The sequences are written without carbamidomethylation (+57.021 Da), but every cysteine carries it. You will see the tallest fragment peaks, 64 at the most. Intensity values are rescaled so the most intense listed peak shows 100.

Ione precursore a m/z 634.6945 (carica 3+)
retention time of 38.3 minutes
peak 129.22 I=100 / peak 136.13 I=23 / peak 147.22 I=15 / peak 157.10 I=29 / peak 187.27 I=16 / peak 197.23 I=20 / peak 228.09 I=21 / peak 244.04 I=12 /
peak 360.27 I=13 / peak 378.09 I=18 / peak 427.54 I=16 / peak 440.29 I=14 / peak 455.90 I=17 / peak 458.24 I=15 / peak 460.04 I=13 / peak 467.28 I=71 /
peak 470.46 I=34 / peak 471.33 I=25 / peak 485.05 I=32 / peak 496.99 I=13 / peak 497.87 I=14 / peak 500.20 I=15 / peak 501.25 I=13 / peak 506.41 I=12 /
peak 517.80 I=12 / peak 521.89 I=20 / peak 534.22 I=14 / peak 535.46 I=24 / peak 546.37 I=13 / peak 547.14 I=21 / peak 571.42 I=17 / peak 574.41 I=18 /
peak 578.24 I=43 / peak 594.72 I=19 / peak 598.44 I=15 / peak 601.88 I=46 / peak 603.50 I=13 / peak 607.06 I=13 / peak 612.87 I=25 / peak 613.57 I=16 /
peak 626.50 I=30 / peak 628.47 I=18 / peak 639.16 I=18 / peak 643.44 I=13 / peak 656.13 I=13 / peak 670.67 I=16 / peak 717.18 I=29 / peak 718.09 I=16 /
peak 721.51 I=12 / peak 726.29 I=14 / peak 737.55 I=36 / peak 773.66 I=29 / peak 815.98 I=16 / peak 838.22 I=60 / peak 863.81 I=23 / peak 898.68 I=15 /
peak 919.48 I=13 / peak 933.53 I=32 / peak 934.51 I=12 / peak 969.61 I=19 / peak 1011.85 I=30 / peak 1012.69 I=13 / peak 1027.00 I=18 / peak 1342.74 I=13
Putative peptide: VKEITGGKGVPVVYDGVGK
Confidence: 99%
Lower-ranked matches: none found
Precursor mass error: -0.3 ppm
Bond coverage: 10 of 18
Neutral mass: 1901.062 Da
Order not fixed by the main ion series: G7-V10, P11-V12, V13-D15, G16-G18
Matched peaks: [(147.22, "y1 +K"), (360.27, "y4 +GVG"), (737.55, "y7 +VYD"), (933.53, "y9 +PV"), (467.28, "y9^2"), (717.18, "y15^2"), (773.66, "y16^2 +I"), (838.22, "y17^2 +E"), (601.88, "y18^3 +K"), (228.09, "b2 +VK"), (470.46, "b4 +EI"), (571.42, "b5 +T"), (628.47, "b6 +G"), (969.61, "b10"), (485.05, "b10^2"), (129.22, "y1-18"), (574.41, "b12-18^2"), (458.24, "y5-17 or y9-18^2"), (534.22, "b11^2 or b16^3"), (136.13, "immonium Y"), (934.51, "y9 iso1")]

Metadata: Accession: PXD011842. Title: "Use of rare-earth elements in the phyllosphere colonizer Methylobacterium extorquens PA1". Organism: Methylorubrum extorquens PA1. Sample details: strain: PA1; material: bacterial cells; setting: in planta (Arabidopsis thaliana phyllosphere). enzyme=trypsin. Data were collected with HCD fragmentation on Orbitrap Fusion. Fragment tolerance: 0.5 m/z.